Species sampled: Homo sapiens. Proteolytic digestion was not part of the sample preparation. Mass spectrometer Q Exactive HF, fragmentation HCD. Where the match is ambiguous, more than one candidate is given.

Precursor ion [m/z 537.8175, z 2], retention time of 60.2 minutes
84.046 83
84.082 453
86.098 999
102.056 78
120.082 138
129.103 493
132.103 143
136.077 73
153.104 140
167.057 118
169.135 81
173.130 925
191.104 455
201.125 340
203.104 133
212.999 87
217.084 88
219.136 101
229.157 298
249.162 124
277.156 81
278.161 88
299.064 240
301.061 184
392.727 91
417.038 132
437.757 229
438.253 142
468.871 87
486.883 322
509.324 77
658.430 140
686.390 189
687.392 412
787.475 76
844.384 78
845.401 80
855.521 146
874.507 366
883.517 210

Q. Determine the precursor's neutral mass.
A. 1073.620 Da; that is (m/z − 1.00728) times 2.

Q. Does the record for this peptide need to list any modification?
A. No, none to report.

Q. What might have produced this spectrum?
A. SLSEEIKRL
Match confidence: 99%

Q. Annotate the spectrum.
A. 84.046 immonium E-H2O; 84.082 immonium K-NH3; 86.098 immonium L/I; 102.056 immonium E; 132.103 y1; 173.130 a2; 201.125 b2; 437.757 y7^2+; 438.253 y7^2+ isotope; 658.430 y5; 787.475 y6; 874.507 y7

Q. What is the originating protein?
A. Desmoplakin (DSP, P15924), residues 1404 to 1412.

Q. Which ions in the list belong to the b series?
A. b2.

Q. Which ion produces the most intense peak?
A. Peak at m/z 86.098, assigned immonium L/I: the immonium ion of leucine or isoleucine.

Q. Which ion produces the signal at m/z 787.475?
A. The peak at m/z 787.475 is the ion y6, which here means the last 6 residues (EEIKRL), charge 1+.